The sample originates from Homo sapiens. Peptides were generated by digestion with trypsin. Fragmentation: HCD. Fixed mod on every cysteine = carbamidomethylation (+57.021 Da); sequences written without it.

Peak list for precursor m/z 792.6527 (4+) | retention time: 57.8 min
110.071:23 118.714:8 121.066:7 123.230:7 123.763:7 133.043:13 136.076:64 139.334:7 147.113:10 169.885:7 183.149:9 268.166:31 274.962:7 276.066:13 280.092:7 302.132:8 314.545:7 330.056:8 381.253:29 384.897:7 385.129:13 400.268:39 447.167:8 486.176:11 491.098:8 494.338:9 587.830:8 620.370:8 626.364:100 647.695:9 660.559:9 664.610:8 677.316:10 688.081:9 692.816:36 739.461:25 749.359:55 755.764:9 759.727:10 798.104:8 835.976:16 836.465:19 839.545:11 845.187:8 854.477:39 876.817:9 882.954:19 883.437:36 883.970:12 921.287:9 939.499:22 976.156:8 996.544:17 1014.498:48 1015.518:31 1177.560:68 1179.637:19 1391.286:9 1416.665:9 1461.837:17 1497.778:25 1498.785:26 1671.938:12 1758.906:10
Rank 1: SCHTGLGRSAGWNIPIGLLYCDLPEPRK
Estimated confidence: 90%
Calculated mass: 3166.5804 Da
Cleavages seen: 10 of 27
Measured neutral mass: 3166.582 Da
Residues whose order the peaks leave open: S1-H3, G5-N13, P15-L19, D22-L23, P24-E25, P26-R27
Fragment matches:
y1: 147.113
y3: 400.268
y5: 626.364
y7: 854.477
y8: 1014.498
y9: 1177.560
b3: 385.129
b4: 486.176
b13^2: 692.816
b14^2: 749.359
y7-18: 836.465
y15-17^2: 883.970
internal-PIG: 268.166
internal-CD: 276.066
internal-IPIG: 381.253
internal-PIGLL: 494.338
H immonium: 110.071
C(cam) immonium: 133.043
Y immonium: 136.076